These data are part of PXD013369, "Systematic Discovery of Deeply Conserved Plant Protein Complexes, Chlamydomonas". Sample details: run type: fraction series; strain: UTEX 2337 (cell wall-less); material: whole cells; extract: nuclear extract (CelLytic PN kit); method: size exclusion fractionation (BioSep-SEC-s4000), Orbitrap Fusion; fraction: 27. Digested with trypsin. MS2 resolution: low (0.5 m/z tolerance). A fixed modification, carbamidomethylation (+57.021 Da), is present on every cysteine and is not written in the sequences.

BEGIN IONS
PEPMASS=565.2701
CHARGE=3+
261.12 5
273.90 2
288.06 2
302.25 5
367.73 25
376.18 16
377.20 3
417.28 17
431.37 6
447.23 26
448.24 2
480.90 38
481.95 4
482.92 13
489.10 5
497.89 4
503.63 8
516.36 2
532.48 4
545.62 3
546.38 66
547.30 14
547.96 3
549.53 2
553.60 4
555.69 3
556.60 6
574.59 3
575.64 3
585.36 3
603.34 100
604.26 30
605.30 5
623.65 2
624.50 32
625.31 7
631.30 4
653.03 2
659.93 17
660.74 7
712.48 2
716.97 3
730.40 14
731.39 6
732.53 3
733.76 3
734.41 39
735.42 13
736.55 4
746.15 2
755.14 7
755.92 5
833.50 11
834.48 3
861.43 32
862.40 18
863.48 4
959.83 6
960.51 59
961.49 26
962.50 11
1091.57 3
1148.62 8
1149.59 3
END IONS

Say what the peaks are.
y3	261.12
y4	376.18
y5	447.23
y6	546.38
y7	603.34
y7²⁺	302.25
y8	734.41
y8²⁺	367.73
y9	833.50
y9²⁺	417.28
y10²⁺	482.92
y11²⁺	532.48
b5	516.36
b6	631.30
b7	730.40
b8	861.43
b8²⁺	431.37
b9	960.51
b9²⁺	480.90
b10	1091.57
b11	1148.62
b12²⁺	624.50
b13²⁺	659.93
y7-H2O	585.36
y4 isotope	377.20
y5 isotope	448.24
y6 isotope	547.30
y7 isotope	604.26
b7 isotope	731.39
y8 isotope	735.42
y9 isotope	834.48
b8 isotope	862.40
b9 isotope	961.49
b11 isotope	1149.59

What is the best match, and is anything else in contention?
VGDLMDVMVMGVADGGK
Confidence: 0.99

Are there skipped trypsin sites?
None were missed.

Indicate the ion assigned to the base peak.
It is y7 at m/z 603.34: the last 7 residues (GVADGGK), charge 1+.

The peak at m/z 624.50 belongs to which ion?
m/z 624.50 = b12²⁺; the first 12 residues (VGDLMDVMVMGV), charge 2+.